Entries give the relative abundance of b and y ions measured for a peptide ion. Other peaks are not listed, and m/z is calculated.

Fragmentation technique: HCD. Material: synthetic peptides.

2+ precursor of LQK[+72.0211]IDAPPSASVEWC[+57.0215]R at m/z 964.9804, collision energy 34
175.119 36 y1+
242.150 28 b2+
442.266 100 b3+
555.350 7 b4+
1408.732 18 b13+

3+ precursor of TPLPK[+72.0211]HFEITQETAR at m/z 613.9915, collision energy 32
175.119 70 y1+
199.108 47 b2+
246.156 17 y2+
302.656 2 y5++
312.192 44 b3+
347.204 26 y3+
353.180 4 y6++
373.713 20 b6++
409.245 4 b4+
409.722 1 y7++
447.248 15 b7++
474.243 1 y8++
476.246 32 y4+
511.769 22 b8++
568.311 20 b9++
604.305 34 y5+
609.361 7 b5+
616.307 25 y10++
618.835 6 b10++
705.353 75 y6+
716.365 15 y11++
746.420 4 b6+
747.385 4 b12++
764.891 100 y12++
797.909 3 b13++
818.437 41 y7+
821.433 27 y13++
833.428 2 b14++
869.960 2 y14++
893.488 2 b7+
947.479 32 y8+
1022.531 2 b8+
1094.548 27 y9+
1135.615 3 b9+
1231.607 20 y10+
1236.662 5 b10+
1431.723 1 y11+
1528.775 1 y12+

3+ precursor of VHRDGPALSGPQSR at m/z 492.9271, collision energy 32
175.119 83 y1+
237.135 2 b2+
244.135 37 y4++
262.151 1 y2+
272.646 14 y5++
283.146 16 b5++
316.162 4 y6++
331.672 35 b6++
367.191 60 b7++
390.210 7 y3+
393.236 3 b3+
423.733 18 b8++
456.749 7 y9++
467.249 8 b9++
485.259 2 y10++
487.262 80 y4+
495.759 15 b10++
508.263 7 b4+
542.773 1 y11++
544.284 42 y5+
544.286 42 b11++
565.284 17 b5+
620.823 9 y12++
631.316 100 y6+
689.353 13 y13++
733.374 35 b7+
744.400 15 y7+
846.458 11 b8+
969.511 2 y10+
990.512 2 b10+

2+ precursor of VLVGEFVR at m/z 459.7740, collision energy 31
175.119 15 y1+
213.160 48 b2+
274.187 3 y2+
304.164 1 y5++
312.228 1 b3+
353.698 3 y6++
369.250 1 b4+
410.240 1 y7++
421.256 6 y3+
498.292 1 b5+
550.298 6 y4+
607.320 55 y5+
645.361 1 b6+
706.388 100 y6+
819.472 13 y7+

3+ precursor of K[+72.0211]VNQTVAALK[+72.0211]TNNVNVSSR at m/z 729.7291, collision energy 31
175.119 100 y1+
262.151 10 y2+
300.192 11 b2+
322.174 12 b5++
349.183 48 y3+
371.708 9 b6++
407.227 3 b7++
442.745 1 b8++
445.228 13 y8++
448.251 12 y4+
495.752 4 y9++
499.287 5 b9++
542.293 19 b4+
562.294 38 y5+
595.810 6 y10++
643.341 17 b5+
661.363 20 y6+
723.389 14 y13++
742.409 12 b6+
775.406 17 y7+
813.446 5 b7+
884.484 7 b8+
889.449 24 y8+
963.518 2 b17++
990.496 51 y9+
997.568 3 b9+
1303.696 3 y11+
1374.734 3 y12+

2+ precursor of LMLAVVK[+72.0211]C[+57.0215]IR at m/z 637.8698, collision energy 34
175.119 27 y1+
245.132 100 b2+
288.203 6 y2+
358.216 33 b3+
429.253 13 b4+
528.321 4 b5+
846.487 1 y6+

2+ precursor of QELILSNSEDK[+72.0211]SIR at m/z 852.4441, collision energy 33
175.119 39 y1+
258.108 88 b2+
288.203 8 y2+
371.193 100 b3+
375.235 12 y3+
484.277 18 b4+
575.351 44 y4+
684.393 11 b6+
690.378 9 y5+
819.421 4 y6+
906.453 12 y7+
1014.510 3 b9+
1020.496 20 y8+
1107.528 55 y9+
1129.537 13 b10+
1220.612 42 y10+
1333.696 9 y11+

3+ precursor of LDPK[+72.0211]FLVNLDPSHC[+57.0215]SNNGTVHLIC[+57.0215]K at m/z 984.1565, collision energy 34
147.113 69 y1+
229.118 46 b2+
326.171 28 b3+
919.917 100 y16++
999.551 54 b8+
1838.827 42 y16+

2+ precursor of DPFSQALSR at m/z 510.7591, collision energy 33
175.119 45 y1+
213.087 34 b2+
262.151 12 y2+
360.155 12 b3+
375.235 19 y3+
446.272 29 y4+
447.187 5 b4+
453.246 11 y8++
574.331 34 y5+
575.246 5 b5+
661.363 100 y6+
808.431 58 y7+

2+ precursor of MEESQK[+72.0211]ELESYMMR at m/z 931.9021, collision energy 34
175.119 6 y1+
261.090 1 b2+
306.159 1 y2+
390.133 1 b3+
437.200 2 y3+
934.382 100 b7+

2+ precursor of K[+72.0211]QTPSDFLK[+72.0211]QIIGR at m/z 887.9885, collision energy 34
175.119 43 y1+
232.140 47 y2+
329.182 89 b2+
345.224 29 y3+
430.230 100 b3+
458.309 24 y4+
586.367 27 y5+
772.422 3 b12++
786.483 31 y6+
899.567 17 y7+
989.494 3 b8+
1046.636 34 y8+
1161.663 12 y9+
1248.695 12 y10+
1345.747 88 y11+
1446.795 22 y12+